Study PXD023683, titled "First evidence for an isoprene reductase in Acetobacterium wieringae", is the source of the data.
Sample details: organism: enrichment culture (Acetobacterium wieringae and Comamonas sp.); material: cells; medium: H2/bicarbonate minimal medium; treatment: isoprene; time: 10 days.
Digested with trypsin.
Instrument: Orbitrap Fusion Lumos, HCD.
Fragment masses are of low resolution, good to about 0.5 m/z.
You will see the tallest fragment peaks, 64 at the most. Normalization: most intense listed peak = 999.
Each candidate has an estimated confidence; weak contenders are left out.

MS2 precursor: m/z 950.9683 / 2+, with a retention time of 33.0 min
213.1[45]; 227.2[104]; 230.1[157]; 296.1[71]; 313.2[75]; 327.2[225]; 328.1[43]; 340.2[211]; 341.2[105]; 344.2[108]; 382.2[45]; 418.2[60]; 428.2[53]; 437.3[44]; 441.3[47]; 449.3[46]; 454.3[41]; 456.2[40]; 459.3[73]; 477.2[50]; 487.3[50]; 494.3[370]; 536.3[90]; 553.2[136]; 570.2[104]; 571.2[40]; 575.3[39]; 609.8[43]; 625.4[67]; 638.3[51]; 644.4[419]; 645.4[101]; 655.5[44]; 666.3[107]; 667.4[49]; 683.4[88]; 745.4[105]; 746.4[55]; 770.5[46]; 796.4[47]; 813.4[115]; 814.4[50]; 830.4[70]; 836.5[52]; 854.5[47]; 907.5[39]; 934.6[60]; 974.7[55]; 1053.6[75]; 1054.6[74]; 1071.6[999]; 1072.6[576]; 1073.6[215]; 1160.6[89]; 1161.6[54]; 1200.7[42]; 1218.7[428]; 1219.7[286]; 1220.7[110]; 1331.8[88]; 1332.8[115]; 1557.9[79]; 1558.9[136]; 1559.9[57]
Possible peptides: {"NDNPELFPTQTPETVAK": "high, 99%"}
Molecular formula: C83H129N21O30
Mass error: +0.3 ppm
Bond coverage: 11 of 16
Observed mass: 1899.922 Da
Residues whose order the peaks leave open: N1-D2, P12-E13, T14-K17
Annotation:
| m/z | ion |
|---|---|
| 418.2 | y4 |
| 644.4 | y6 |
| 745.4 | y7 |
| 437.3 | y8++ |
| 974.7 | y9 |
| 1071.6 | y10 |
| 536.3 | y10++ |
| 1218.7 | y11 |
| 609.8 | y11++ |
| 1331.8 | y12 |
| 1557.9 | y14 |
| 836.5 | y15++ |
| 230.1 | b2 |
| 344.2 | b3 |
| 441.3 | b4 |
| 570.2 | b5 |
| 683.4 | b6 |
| 830.4 | b7 |
| 1053.6 | y10-H2O |
| 1200.7 | y11-H2O |
| 770.5 | y14-H2O++ |
| 213.1 | b2-NH3 |
| 327.2 | b3-NH3 |
| 553.2 | b5-NH3 |
| 666.3 | b6-NH3 |
| 813.4 | b7-NH3 |
| 655.5 | a6 |
| 571.2 | b5 iso1 |
| 645.4 | y6 iso1 |
| 667.4 | b6-NH3 iso1 |
| 746.4 | y7 iso1 |
| 814.4 | b7-NH3 iso1 |
| 1072.6 | y10 iso1 |
| 1219.7 | y11 iso1 |